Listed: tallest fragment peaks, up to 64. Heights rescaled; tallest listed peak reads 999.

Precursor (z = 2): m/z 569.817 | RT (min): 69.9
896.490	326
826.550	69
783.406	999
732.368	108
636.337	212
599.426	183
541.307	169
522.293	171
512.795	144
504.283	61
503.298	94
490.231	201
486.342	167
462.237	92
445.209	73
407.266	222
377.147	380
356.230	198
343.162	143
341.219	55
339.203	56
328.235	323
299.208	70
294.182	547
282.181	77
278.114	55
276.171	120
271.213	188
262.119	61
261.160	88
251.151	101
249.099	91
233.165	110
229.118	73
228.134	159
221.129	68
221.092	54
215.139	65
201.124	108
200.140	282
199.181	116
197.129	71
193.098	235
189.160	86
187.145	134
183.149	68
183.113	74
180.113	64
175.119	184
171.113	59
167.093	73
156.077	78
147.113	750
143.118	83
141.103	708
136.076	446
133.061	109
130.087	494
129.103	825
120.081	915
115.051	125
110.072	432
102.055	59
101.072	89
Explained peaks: y1+ +K (147.113), y2+ +F (294.182), y3+ +L (407.266), y4+ +D (522.293), y5+ +N (636.337), y6+ +F (783.406), y7+ +L (896.490), b2+ +K(gg)L (356.230), b3+ +F (503.298), b5+ +ND (732.368), y1-H2O+ (129.103), y1-NH3+ (130.087), y2-H2O+ (276.171), y4-H2O+ (504.283), b2-NH3+ (339.203), a2+ (328.235), internal DL-CO (201.124), internal DL (229.118), internal LF-CO (233.165), internal LF (261.160), internal FN (262.119), internal NDL (343.162), internal FND (377.147), internal LFND (490.231), imm. F (120.081)
Putative peptide: K(gg)LFNDLFK - 0.99
Molecular formula: C54H83N13O14
Theoretical neutral mass: 1137.6182 Da
Explained intensity: 58%
Bonds covered: 7 of 7
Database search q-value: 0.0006
Species: Homo sapiens
Residues the ladder does not order: none

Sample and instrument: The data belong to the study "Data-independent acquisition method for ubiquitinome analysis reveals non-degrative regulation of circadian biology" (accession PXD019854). Species sampled: Homo sapiens. Sample details: strain: U2OS; material: cells; treatment: MG132 (proteasome inhibitor); dose: 10 µM; time: 4 h; medium: DMEM with 10% fetal bovine serum; extract: diGly (K-ε-GG) antibody enrichment; fraction: pool P1. Cleavage enzyme: trypsin. For these measurements the instrument was Q Exactive and fragmentation was done by HCD.